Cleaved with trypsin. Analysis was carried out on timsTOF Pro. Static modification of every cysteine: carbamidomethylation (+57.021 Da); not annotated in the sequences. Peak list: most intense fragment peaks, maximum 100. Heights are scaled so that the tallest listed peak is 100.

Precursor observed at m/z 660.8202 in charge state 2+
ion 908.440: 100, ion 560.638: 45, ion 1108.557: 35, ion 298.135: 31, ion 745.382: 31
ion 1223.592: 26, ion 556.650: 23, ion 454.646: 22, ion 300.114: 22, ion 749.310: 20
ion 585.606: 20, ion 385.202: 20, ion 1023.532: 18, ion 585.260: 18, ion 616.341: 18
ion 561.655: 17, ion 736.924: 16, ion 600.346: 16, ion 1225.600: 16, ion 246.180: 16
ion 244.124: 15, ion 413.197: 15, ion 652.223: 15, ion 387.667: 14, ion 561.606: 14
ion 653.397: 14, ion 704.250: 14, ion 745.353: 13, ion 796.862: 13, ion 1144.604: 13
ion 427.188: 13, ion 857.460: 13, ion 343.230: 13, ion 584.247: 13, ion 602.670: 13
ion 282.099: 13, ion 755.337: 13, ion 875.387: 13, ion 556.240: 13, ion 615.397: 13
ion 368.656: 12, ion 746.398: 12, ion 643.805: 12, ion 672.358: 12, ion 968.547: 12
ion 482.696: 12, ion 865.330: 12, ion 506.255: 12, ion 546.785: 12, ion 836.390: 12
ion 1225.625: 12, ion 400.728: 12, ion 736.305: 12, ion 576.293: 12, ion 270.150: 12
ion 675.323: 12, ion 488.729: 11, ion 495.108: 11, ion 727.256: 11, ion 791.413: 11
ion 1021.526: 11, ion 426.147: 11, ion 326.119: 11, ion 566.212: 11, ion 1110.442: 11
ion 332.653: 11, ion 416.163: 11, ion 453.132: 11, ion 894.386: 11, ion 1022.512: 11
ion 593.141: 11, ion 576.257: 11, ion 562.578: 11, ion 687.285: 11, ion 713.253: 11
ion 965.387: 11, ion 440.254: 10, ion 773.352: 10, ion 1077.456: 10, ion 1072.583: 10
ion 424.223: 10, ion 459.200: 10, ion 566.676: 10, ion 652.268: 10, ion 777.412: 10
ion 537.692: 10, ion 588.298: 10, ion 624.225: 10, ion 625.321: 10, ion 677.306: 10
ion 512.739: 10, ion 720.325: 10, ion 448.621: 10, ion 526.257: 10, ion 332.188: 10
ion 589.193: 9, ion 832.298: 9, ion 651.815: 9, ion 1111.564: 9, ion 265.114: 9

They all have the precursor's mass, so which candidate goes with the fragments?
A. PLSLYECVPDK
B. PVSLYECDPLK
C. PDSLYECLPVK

C, which is PDSLYECLPVK.

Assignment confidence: 0.99
Explained peaks:
- 246.180: y2+
- 300.114: b3+
- 343.230: y3+
- 385.202: a4+
- 413.197: b4+
- 576.257: b5+
- 616.341: y5+
- 651.815: parent-H2O++
- 687.285: b6-H2O+
- 745.382: y6+
- 865.330: b7+
- 908.440: y7+
- 1021.526: y8+
- 1108.557: y9+
- 1223.592: y10+